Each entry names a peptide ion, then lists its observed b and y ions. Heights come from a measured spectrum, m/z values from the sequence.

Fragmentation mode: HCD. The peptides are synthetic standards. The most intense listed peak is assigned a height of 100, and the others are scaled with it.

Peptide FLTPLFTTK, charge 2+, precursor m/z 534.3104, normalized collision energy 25
920.545 = 6.2 = y(8) | 820.460 = 0.1 = b(7) | 807.461 = 100.0 = y(7)
719.413 = 0.3 = b(6) | 706.413 = 90.5 = y(6) | 609.361 = 5.1 = y(5)
572.344 = 0.2 = b(5) | 496.277 = 5.5 = y(4) | 460.776 = 0.3 = y(8)++
459.260 = 1.7 = b(4) | 404.234 = 34.4 = y(7)++ | 362.207 = 32.8 = b(3)
353.710 = 14.8 = y(6)++ | 349.208 = 4.2 = y(3) | 305.184 = 0.3 = y(5)++
261.160 = 77.7 = b(2) | 248.160 = 1.6 = y(2) | 147.113 = 1.7 = y(1)

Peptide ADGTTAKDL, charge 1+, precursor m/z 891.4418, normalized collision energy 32
760.347 = 100.0 = b(8) | 705.378 = 33.6 = y(7) | 645.320 = 16.4 = b(7)
547.309 = 29.2 = y(5) | 517.225 = 25.1 = b(6) | 446.261 = 52.1 = y(4)
446.188 = 24.0 = b(5) | 375.224 = 97.6 = y(3) | 345.140 = 16.9 = b(4)
244.093 = 11.3 = b(3)

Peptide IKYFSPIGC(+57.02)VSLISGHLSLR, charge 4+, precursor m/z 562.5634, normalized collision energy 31
1181.700 = 2.1 = y(11) | 1082.632 = 24.1 = y(10) | 1066.539 = 6.4 = b(9)
995.600 = 10.2 = y(9) | 906.508 = 8.1 = b(8) | 882.516 = 43.1 = y(8)
849.487 = 12.5 = b(7) | 848.464 = 7.1 = y(16)++ | 804.948 = 6.5 = y(15)++
769.432 = 85.1 = y(7) | 756.422 = 9.0 = y(14)++ | 736.403 = 19.9 = b(6)
699.880 = 92.4 = y(13)++ | 682.399 = 28.8 = y(6) | 671.369 = 21.7 = y(12)++
639.350 = 27.2 = b(5) | 625.378 = 13.0 = y(5) | 591.354 = 48.6 = y(11)++
583.307 = 1.8 = b(10)++ | 565.979 = 8.2 = y(16)+++ | 552.318 = 3.9 = b(4)
541.819 = 100.0 = y(10)++ | 536.968 = 16.0 = y(15)+++ | 533.773 = 2.0 = b(9)++
498.303 = 24.9 = y(9)++ | 488.319 = 13.7 = y(4) | 453.758 = 2.2 = b(8)++
447.915 = 5.2 = y(12)+++ | 441.761 = 41.4 = y(8)++ | 425.247 = 3.5 = b(7)++
405.250 = 1.9 = b(3) | 394.572 = 2.4 = y(11)+++ | 385.219 = 22.0 = y(7)++
375.235 = 15.9 = y(3) | 368.705 = 51.9 = b(6)++ | 341.703 = 6.3 = y(6)++
313.193 = 5.8 = y(5)++ | 288.203 = 3.0 = y(2) | 242.186 = 7.7 = b(2)
175.119 = 7.6 = y(1)

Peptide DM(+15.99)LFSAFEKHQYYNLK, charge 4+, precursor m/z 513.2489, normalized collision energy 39
965.484 = 27.0 = y(7) | 828.425 = 26.3 = y(6) | 764.383 = 21.4 = y(12)++
720.867 = 19.5 = y(11)++ | 700.366 = 38.3 = y(5) | 685.349 = 26.8 = y(10)++
611.814 = 14.5 = y(9)++ | 547.293 = 18.4 = y(8)++ | 537.303 = 33.2 = y(4)
483.246 = 33.9 = y(7)++ | 457.235 = 8.0 = y(10)+++ | 376.154 = 30.3 = b(3)
374.240 = 31.8 = y(3) | 263.070 = 86.6 = b(2) | 260.197 = 60.2 = y(2)
147.113 = 100.0 = y(1)

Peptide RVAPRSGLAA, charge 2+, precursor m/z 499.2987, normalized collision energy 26
841.489 = 89.3 = y(9) | 742.421 = 44.4 = y(8) | 671.383 = 28.1 = y(7)
454.775 = 100.0 = b(9)++ | 419.256 = 23.3 = b(8)++ | 362.714 = 7.3 = b(7)++
334.204 = 24.4 = b(6)++ | 327.214 = 22.2 = b(3) | 290.688 = 30.2 = b(5)++
256.177 = 8.4 = b(2) | 161.092 = 61.6 = y(2)

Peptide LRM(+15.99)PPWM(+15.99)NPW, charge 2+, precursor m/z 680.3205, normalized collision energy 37
1058.491 = 8.8 = b(8) | 944.448 = 5.0 = b(7) | 797.413 = 14.5 = b(6)
578.276 = 4.8 = b(9)++ | 514.281 = 3.1 = b(4) | 472.728 = 5.1 = b(7)++
417.228 = 13.0 = b(3) | 416.193 = 3.2 = y(3) | 399.210 = 3.0 = b(6)++
306.170 = 2.5 = b(5)++ | 302.150 = 100.0 = y(2) | 270.192 = 10.0 = b(2)
205.097 = 20.7 = y(1)

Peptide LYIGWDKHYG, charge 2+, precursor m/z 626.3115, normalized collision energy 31
1138.532 = 8.7 = y(9) | 975.468 = 61.8 = y(8) | 876.461 = 2.4 = b(7)
862.384 = 100.0 = y(7) | 805.363 = 13.9 = y(6) | 619.283 = 15.7 = y(5)
588.795 = 3.1 = b(9)++ | 569.769 = 23.1 = y(9)++ | 507.264 = 2.3 = b(8)++
504.257 = 23.4 = y(4) | 488.238 = 47.9 = y(8)++ | 447.260 = 2.6 = b(4)
431.696 = 24.4 = y(7)++ | 403.185 = 3.8 = y(6)++ | 390.239 = 4.1 = b(3)
376.162 = 51.8 = y(3) | 277.155 = 100.0 = b(2) | 239.103 = 20.8 = y(2)

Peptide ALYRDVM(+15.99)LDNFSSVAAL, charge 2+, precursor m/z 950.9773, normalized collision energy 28
1528.710 = 9.8 = b(13) | 1441.678 = 21.3 = b(12) | 1354.646 = 11.3 = b(11)
1207.578 = 26.1 = b(10) | 1093.535 = 24.6 = b(9) | 978.508 = 23.4 = b(8)
923.447 = 7.5 = y(9) | 865.424 = 29.2 = b(7) | 814.393 = 7.4 = b(14)++
721.343 = 16.7 = b(12)++ | 718.388 = 24.5 = b(6) | 677.827 = 100.0 = b(11)++
619.320 = 8.1 = b(5) | 604.292 = 55.9 = b(10)++ | 547.271 = 6.9 = b(9)++
504.293 = 9.6 = b(4) | 489.758 = 5.4 = b(8)++ | 274.176 = 7.8 = y(3)
203.139 = 17.8 = y(2) | 185.128 = 9.1 = b(2) | 132.102 = 10.7 = y(1)

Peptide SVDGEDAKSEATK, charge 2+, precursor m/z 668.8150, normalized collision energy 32
1190.517 = 3.7 = b(12) | 1150.522 = 93.4 = y(11) | 1089.469 = 5.7 = b(11)
1035.495 = 34.2 = y(10) | 1018.432 = 6.0 = b(10) | 978.474 = 10.3 = y(9)
889.390 = 4.2 = b(9) | 849.431 = 38.4 = y(8) | 802.358 = 1.5 = b(8)
734.404 = 25.7 = y(7) | 674.263 = 1.9 = b(7) | 663.367 = 16.9 = y(6)
625.299 = 14.5 = y(12)++ | 603.226 = 4.1 = b(6) | 575.765 = 100.0 = y(11)++
545.238 = 0.8 = b(11)++ | 535.272 = 30.7 = y(5) | 518.251 = 57.0 = y(10)++
489.741 = 3.1 = y(9)++ | 448.240 = 5.8 = y(4) | 425.219 = 5.7 = y(8)++
367.706 = 1.3 = y(7)++ | 359.156 = 4.2 = b(4) | 319.198 = 15.3 = y(3)
302.135 = 16.8 = b(3) | 248.160 = 18.8 = y(2) | 187.108 = 55.1 = b(2)
147.113 = 22.2 = y(1)

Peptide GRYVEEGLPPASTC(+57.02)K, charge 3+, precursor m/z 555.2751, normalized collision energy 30
904.452 = 47.0 = b(8) | 791.368 = 42.3 = b(7) | 760.366 = 49.4 = y(7)
734.347 = 3.5 = b(6) | 663.313 = 36.8 = y(6) | 644.316 = 0.9 = y(12)++
605.304 = 3.2 = b(5) | 566.260 = 5.1 = y(5) | 495.223 = 3.3 = y(4)
476.262 = 0.9 = b(4) | 408.191 = 1.9 = y(3) | 396.188 = 1.2 = b(7)++
380.687 = 100.0 = y(7)++ | 332.160 = 15.5 = y(6)++ | 307.143 = 2.2 = y(2)
147.113 = 6.9 = y(1)